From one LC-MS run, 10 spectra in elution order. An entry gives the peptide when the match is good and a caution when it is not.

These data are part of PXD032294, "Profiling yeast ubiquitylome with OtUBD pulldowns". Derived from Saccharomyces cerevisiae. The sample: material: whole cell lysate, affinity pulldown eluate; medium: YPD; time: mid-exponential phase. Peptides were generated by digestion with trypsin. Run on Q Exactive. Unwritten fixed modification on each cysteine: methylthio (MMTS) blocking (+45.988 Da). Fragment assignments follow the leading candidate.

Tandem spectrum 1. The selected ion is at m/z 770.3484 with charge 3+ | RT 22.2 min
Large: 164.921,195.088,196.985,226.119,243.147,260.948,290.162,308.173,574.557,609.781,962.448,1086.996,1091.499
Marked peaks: [(195.088, "b2"), (243.147, "internal NK"), (290.162, "b3-H2O"), (308.173, "b3"), (609.781, "b10++"), (962.448, "y8"), (1091.499, "y9")]
Ranking:
  HGLEEEKEEHEENNSENKK	tentative

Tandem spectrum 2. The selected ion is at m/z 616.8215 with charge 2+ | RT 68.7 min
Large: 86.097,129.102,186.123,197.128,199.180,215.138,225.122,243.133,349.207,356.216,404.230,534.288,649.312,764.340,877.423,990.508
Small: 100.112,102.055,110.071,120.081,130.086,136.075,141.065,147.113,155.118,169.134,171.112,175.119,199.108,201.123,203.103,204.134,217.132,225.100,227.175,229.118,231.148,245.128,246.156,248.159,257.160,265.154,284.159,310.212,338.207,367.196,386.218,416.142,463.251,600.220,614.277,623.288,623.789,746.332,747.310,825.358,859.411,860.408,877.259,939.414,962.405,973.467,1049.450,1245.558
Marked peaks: [(86.097, "imm L/I"), (102.055, "a1"), (129.102, "y1-H2O"), (130.086, "y1-NH3"), (147.113, "y1"), (199.180, "internal LI-CO"), (201.123, "internal ID-CO"), (203.103, "internal TT"), (215.138, "a2"), (225.122, "b2-H2O"), (227.175, "internal LI"), (229.118, "internal ID"), (243.133, "b2"), (248.159, "y2"), (338.207, "b3-H2O"), (349.207, "y3"), (356.216, "b3"), (416.142, "internal DDAN"), (463.251, "y4"), (534.288, "y5"), (649.312, "y6"), (746.332, "y7-H2O"), (747.310, "y7-NH3"), (764.340, "y7"), (859.411, "y8-H2O"), (877.423, "y8"), (990.508, "y9")]
Ranking:
  ELIIDDANTTK	confident
Intensity explained: 78%

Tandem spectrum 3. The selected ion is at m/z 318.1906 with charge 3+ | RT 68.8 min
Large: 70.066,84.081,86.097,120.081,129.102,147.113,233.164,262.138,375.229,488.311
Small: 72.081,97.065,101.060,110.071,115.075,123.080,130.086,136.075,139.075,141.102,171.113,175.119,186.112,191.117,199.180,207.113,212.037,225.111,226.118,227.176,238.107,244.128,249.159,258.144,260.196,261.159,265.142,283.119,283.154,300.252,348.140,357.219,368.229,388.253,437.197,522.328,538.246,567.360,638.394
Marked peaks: [(72.081, "imm V"), (84.081, "imm K-NH3"), (86.097, "imm L/I"), (110.071, "imm H"), (129.102, "y1-H2O"), (130.086, "y1-NH3"), (147.113, "y1"), (258.144, "b2"), (260.196, "y2"), (262.138, "b4++")]
Ranking:
  EKHQVALK	fairly confident
Intensity explained: 29%

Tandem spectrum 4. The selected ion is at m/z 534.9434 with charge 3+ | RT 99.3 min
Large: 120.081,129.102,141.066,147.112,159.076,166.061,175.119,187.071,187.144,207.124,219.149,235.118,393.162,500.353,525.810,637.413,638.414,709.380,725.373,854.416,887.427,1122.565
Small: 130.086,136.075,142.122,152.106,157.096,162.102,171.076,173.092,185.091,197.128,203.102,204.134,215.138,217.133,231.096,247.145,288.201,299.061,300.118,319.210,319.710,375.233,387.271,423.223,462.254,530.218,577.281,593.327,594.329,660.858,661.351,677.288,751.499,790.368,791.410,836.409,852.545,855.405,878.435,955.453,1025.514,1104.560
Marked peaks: [(120.081, "imm F"), (129.102, "y1-H2O"), (130.086, "y1-NH3"), (147.112, "y1"), (219.149, "a2"), (247.145, "b2"), (462.254, "y4"), (577.281, "y5"), (725.373, "b6"), (791.410, "y7"), (878.435, "y8"), (1025.514, "y9"), (1104.560, "y10-H2O"), (1122.565, "y10")]
Ranking:
  FVPHPFSTIDESVK	confident
Intensity explained: 38%

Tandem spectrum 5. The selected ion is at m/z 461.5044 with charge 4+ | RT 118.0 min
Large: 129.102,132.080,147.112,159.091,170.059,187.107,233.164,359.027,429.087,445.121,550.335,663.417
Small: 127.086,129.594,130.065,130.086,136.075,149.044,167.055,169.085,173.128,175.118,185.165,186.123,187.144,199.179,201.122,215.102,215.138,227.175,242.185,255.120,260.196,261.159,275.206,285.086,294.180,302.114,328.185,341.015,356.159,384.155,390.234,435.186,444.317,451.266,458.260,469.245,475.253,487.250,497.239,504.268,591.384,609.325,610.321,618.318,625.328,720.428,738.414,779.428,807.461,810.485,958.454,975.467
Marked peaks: [(129.102, "y1-H2O"), (129.594, "y2-NH3++"), (130.086, "y1-NH3"), (147.112, "y1"), (159.091, "imm W"), (187.107, "y3-NH3++"), (275.206, "y2"), (302.114, "b2"), (390.234, "y3"), (487.250, "y4-NH3"), (504.268, "y4"), (618.318, "y5"), (958.454, "y8-NH3"), (975.467, "y8")]
Ranking:
  WDVLLIKDEINNDKK	confident
Intensity explained: 21%

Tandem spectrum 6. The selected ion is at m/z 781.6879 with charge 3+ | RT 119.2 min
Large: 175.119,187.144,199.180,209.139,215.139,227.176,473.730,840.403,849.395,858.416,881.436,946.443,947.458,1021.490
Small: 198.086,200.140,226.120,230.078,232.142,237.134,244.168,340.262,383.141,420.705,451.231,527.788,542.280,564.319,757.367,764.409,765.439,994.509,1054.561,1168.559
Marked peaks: [(209.139, "a2"), (226.120, "internal PQ"), (230.078, "internal ND"), (237.134, "b2"), (383.141, "y3"), (420.705, "b8-H2O++"), (451.231, "internal PPQQ"), (473.730, "y8++"), (542.280, "b5"), (564.319, "internal PPQQI"), (757.367, "b7"), (840.403, "b8-H2O"), (849.395, "y7"), (858.416, "b8"), (946.443, "y8"), (1021.490, "b9"), (1168.559, "b10")]
Ranking:
  HVSFATNTYFNDPPQQICSK	fairly confident
Intensity explained: 59%

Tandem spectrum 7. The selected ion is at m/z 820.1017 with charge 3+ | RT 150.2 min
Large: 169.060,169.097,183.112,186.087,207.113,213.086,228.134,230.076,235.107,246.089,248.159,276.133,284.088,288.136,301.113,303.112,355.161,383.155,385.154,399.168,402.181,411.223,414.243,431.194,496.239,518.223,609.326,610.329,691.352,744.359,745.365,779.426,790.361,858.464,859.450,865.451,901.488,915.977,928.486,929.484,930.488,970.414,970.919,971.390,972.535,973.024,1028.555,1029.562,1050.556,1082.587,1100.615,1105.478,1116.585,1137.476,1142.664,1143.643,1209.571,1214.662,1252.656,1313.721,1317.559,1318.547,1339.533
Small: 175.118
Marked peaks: [(175.118, "y1"), (228.134, "b2"), (288.136, "internal MGV"), (303.112, "internal NMG"), (399.168, "b4-NH3"), (402.181, "internal NMGV"), (610.329, "b6-H2O"), (691.352, "y6"), (865.451, "y16++"), (901.488, "y8"), (915.977, "y17++"), (1050.556, "y20++"), (1100.615, "y10"), (1214.662, "y11"), (1313.721, "y12")]
Ranking:
  INMGVITGDMLVNAKPLPASFNR	confident
Intensity explained: 28%

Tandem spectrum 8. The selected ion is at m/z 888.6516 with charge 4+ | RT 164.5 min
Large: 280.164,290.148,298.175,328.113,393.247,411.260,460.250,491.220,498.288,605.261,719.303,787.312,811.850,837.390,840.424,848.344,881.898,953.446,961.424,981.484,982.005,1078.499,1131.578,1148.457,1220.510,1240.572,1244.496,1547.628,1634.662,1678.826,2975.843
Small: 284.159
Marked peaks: [(280.164, "internal PLS-H2O"), (290.148, "y2"), (298.175, "internal PLS"), (328.113, "internal PDD"), (411.260, "internal PLSI"), (491.220, "y4"), (498.288, "internal PLSIS"), (605.261, "y5"), (719.303, "y6"), (848.344, "y7"), (961.424, "y8"), (1148.457, "b9"), (1547.628, "y13"), (1634.662, "y14")]
Ranking:
  WNLNDENFDLFVPLSISPDDQMIENNSNDR	fairly confident
Intensity explained: 64%

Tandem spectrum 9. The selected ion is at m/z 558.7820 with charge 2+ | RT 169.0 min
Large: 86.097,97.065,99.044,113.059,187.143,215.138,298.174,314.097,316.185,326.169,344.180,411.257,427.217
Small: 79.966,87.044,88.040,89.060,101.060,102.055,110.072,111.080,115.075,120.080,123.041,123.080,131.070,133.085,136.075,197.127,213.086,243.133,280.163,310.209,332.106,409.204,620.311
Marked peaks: [(86.097, "imm L/I"), (88.040, "imm D"), (102.055, "imm E"), (187.143, "a2"), (197.127, "b2-H2O"), (215.138, "b2"), (243.133, "internal IE"), (316.185, "a3"), (326.169, "b3-H2O"), (344.180, "b3")]
Ranking:
  TIEPEWDVK	tentative

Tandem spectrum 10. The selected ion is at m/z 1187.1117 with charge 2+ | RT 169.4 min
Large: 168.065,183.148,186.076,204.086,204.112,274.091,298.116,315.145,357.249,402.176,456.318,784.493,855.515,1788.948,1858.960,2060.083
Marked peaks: [(298.116, "b2-NH3"), (315.145, "b2"), (357.249, "y3"), (402.176, "b3"), (456.318, "y4"), (784.493, "y7"), (855.515, "y8"), (1858.960, "y17")]
Ranking:
  WQSLANSDLCIQIANTIVPLK	fairly confident
Intensity explained: 61%